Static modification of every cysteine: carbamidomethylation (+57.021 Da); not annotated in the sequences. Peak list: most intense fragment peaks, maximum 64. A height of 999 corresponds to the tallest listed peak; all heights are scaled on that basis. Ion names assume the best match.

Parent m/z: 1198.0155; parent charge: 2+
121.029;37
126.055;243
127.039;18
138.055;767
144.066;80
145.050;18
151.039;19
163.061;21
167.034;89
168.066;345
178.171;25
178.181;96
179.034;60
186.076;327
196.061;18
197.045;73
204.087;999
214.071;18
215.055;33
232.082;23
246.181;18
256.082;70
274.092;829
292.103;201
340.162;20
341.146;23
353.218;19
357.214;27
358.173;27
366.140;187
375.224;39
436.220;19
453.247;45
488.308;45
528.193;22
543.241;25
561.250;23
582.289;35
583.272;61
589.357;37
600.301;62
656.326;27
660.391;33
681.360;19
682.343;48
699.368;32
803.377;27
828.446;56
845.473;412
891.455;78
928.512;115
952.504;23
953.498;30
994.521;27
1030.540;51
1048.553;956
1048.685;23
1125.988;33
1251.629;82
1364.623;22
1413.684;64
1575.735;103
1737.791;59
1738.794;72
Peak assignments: HexNAc oxonium (204.087), Y1 (1048.553), NeuAc-H2O oxonium (274.092), HexNAc fragment oxonium (138.055), Y0 (845.473), HexNAc-2H2O oxonium (168.066), HexNAc-H2O oxonium (186.076), NeuAc oxonium (292.103), HexHexNAc oxonium (366.140), Y4 (1575.735), Y2 (1251.629), HexNAc fragment oxonium (144.066), Y5 M+1 (1738.794), Y3 (1413.684), b6 (600.301), b6-NH3 (583.272), Y5 (1737.791), b7-NH3 (682.343), b5-H2O (453.247), y4 (488.308), y3 (375.224), y5 (589.357), b6-H2O (582.289), y6 (660.391), b7 (699.368), b4 (358.173), y3-H2O (357.214), b4-NH3 (341.146), Hex2HexNAc oxonium (528.193), b4-H2O (340.162), b7-H2O (681.360), y2 (246.181)
Top candidate: AN(HexNAc3Hex4NeuAc1)ATIEVK with an M+1 precursor
Conf.: 90%
Alternatives: -
PTMs: an N-glycan of composition HexNAc3Hex4NeuAc1 on N2
Monoisotopic mass: 2393.0103 Da
Share of listed intensity explained: 81%

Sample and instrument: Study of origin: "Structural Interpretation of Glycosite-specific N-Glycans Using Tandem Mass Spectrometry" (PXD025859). The study develops StrucGP, an algorithm for interpreting site-specific N-glycan structures on intact glycopeptides from tandem mass spectra. Intact glycopeptides from mouse brain, Drosophila cells and a mixture of four standard glycoproteins were analysed, using different combinations of desalting and enrichment columns and exoglycosidase digestions (sialidase, fucosidase, hexosaminidase, galactosidase) to validate the structure assignments. The proteins had been digested by trypsin. Instrument: Orbitrap Fusion Lumos, HCD.